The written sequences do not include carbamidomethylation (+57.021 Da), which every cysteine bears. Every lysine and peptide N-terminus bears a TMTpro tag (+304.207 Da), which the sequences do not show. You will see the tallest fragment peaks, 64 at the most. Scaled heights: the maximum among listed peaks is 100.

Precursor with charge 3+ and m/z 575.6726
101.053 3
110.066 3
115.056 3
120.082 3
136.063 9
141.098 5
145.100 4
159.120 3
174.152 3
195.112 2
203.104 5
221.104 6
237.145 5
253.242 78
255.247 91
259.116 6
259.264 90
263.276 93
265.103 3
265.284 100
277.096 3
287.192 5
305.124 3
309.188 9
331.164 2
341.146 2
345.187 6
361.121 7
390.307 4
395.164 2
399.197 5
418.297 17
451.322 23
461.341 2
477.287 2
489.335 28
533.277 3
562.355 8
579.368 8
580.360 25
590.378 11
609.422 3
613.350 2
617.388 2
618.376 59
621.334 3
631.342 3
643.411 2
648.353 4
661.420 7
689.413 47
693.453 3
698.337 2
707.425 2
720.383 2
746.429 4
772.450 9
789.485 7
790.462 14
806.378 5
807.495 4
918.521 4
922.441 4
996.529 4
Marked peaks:
ion	m/z
b3	618.376
b4	689.413
b2	489.335
y2	580.360
y1	451.322
b1	418.297
b5	790.462
a3	590.378
b5-H2O	772.450
y2-H2O	562.355
y4-H2O	789.485
a4	661.420
y4	807.495
b6	918.521
a1	390.307
y3	693.453
a2	461.341
Candidate: LAEATQNIEK - 0.99
Molecular formula: C63[13C]14H131N15[15N]4O24 | Calculated monoisotopic mass: 1723.9965 Da | Cleavages seen: 9 of 9 | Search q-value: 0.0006 | Measured neutral mass: 1723.996 Da | Residues the ladder does not order: none

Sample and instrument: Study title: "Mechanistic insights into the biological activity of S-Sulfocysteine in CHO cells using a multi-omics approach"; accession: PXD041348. Sample source (organism): Cricetulus griseus. Experimental condition: run type: fraction series; strain: CHO-K1 GS; material: cells; extract: tryptic peptides, high pH reversed-phase fraction; fraction: fraction 2. The digesting enzyme was trypsin. Spectra from timsTOF Pro.